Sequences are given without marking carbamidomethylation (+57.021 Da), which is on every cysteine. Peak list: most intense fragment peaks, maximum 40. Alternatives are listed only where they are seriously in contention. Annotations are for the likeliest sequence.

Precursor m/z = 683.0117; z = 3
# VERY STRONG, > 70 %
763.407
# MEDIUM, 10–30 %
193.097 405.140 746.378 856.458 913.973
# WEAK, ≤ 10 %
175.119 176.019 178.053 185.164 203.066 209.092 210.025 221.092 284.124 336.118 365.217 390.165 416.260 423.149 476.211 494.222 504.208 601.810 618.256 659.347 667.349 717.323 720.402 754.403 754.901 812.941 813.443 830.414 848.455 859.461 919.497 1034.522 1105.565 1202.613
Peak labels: {"y1 +R": 175.119, "y3 +LQ": 416.260, "y6 +GGE": 659.347, "y7 +S": 746.378, "y8 +L": 859.461, "y14++": 763.407, "y15++ +V": 812.941, "y16++ +S": 856.458, "y17++ +D": 913.973, "b2 +GY": 221.092, "b3 +D": 336.118, "b4 +S": 423.149, "y14-H2O++": 754.403, "y14-NH3++": 754.901, "b4-H2O": 405.140, "b5-H2O": 504.208, "a2": 193.097, "internal DS": 203.066, "internal PGRDLQ": 667.349, "y15++ M+1": 813.443}
Peptide matches:
1. GYDSVPGRDLQLSGGELQR (confident)
PTMs: none
Formula: C86H139N27O31
Precursor error: +0.1 ppm
Matched intensity: 70%
Cleavages seen: 9 of 18
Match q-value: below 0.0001
Source protein: Probable ATP-binding component of ABC transporter (PA4223, Q9HWG6)
Protein positions: 454-472
Protein's organism: Pseudomonas aeruginosa
Observed mass: 2046.013 Da
Order not fixed by the main ion series: G1-Y2, P6-Q11, G14-E16, L17-Q18

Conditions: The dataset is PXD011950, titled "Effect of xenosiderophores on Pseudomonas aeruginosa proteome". The sample derives from Pseudomonas aeruginosa PAO1. Recorded for this sample: strain: PAO1; material: cell lysate; medium: iron-starvation medium. The protease used was trypsin. Spectra from Q Exactive.